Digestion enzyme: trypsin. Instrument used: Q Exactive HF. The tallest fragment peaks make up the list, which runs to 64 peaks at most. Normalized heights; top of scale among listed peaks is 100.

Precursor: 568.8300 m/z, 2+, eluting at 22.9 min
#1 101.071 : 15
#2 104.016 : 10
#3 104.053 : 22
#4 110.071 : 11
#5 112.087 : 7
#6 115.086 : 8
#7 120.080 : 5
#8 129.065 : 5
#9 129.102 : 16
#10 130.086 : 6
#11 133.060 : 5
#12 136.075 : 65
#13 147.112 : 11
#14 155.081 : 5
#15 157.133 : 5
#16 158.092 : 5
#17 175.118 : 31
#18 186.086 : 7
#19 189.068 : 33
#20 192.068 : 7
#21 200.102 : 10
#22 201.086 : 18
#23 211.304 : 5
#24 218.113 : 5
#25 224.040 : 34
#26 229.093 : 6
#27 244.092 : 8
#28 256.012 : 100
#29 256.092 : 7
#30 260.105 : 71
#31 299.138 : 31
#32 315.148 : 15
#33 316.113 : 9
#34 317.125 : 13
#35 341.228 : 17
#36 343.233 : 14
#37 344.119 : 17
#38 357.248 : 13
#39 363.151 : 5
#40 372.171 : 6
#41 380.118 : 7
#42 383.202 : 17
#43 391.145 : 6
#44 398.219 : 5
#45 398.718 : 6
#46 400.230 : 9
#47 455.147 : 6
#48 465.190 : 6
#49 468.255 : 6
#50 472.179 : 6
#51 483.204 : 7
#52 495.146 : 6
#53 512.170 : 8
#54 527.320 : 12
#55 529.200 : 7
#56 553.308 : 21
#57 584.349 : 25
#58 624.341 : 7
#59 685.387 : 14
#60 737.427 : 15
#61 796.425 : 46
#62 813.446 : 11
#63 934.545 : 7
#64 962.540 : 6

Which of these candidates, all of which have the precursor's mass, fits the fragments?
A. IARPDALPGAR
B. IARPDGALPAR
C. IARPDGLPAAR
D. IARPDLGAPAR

The answer is A. Matches among the b and y ions: 10 for A, 8 for B, 8 for C and 7 for D.

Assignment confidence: near certain, 99%
Peak assignments:
112.087 → imm R-NH3
157.133 → a2
158.092 → y1-NH3
175.118 → y1
341.228 → b3
383.202 → y4-NH3
398.718 → y8^2
400.230 → y4
468.255 → y9-NH3^2
553.308 → b5
584.349 → y6
624.341 → b6
737.427 → b7
796.425 → y8
934.545 → a10
962.540 → b10